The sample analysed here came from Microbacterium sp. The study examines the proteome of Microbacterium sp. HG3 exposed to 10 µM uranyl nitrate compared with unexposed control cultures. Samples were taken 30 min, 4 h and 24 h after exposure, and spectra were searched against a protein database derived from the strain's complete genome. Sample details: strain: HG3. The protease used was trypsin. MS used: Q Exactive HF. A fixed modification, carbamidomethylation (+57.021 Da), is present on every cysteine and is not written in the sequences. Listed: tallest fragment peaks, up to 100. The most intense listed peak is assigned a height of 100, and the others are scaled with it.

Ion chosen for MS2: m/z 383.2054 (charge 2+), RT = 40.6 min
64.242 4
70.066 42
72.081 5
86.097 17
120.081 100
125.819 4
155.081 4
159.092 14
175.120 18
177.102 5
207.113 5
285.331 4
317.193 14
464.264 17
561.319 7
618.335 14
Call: FGPFAAR
Confidence: secure, 99%
Modifications: none
Formula: C37H52N10O8
Monoisotopic mass: 764.3970 Da
Precursor error: -0.9 ppm
Bond coverage: 5 of 6
Observed mass: 764.396 Da
Identified fragments: immonium P = 70.07, immonium F = 120.08, internal-GP = 155.08, y1 = 175.12, a2 = 177.10, y3 = 317.19, y4 = 464.26, y5 = 561.32, y6 = 618.34